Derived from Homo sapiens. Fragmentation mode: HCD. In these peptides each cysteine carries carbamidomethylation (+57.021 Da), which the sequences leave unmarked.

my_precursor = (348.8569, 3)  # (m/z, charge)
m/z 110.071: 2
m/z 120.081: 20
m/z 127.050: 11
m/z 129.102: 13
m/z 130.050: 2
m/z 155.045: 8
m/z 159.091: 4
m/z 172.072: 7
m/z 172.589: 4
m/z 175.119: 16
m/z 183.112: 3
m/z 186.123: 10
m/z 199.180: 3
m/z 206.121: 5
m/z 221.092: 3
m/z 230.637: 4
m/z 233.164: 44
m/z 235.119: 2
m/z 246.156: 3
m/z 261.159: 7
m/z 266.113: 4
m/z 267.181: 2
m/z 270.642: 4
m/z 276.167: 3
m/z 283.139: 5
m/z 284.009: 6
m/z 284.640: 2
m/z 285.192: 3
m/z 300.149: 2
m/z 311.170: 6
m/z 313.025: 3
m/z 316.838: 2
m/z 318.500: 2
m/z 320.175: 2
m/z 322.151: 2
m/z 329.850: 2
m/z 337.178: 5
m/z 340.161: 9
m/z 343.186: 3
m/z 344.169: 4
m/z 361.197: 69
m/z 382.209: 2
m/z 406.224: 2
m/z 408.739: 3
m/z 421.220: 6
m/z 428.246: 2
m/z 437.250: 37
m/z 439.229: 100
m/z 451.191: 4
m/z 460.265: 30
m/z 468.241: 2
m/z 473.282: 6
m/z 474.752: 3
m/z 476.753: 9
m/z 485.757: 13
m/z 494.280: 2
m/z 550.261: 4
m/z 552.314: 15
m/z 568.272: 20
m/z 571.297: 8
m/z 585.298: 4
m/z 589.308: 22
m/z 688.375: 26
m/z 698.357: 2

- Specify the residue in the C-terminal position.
  That is arginine (R).

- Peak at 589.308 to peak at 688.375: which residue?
  The gap amounts to 99.067; the matching residue is valine (V) at residue mass 99.068.

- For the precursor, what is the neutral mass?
  1043.549 Da, which is the difference m/z − 1.00728 multiplied by 3.

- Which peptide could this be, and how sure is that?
  GNGKVEVWR (confidence 0.99)

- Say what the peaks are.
  175.119 -> y1 | 361.197 -> y2 | 460.265 -> y3 | 230.637 -> y3++ | 589.308 -> y4 | 688.375 -> y5 | 408.739 -> y6++ | 437.250 -> y7++ | 329.850 -> y8+++ | 172.072 -> b2 | 585.298 -> b6 | 343.186 -> y2-H2O | 344.169 -> y2-NH3 | 172.589 -> y2-NH3++ | 571.297 -> y4-H2O | 428.246 -> y7-H2O++ | 485.757 -> y8-NH3++ | 155.045 -> b2-NH3 | 340.161 -> b4-NH3 | 439.229 -> b5-NH3 | 568.272 -> b6-NH3 | 284.640 -> b6-NH3++ | 186.123 -> GK internal | 285.192 -> GKV internal | 159.091 -> immonium W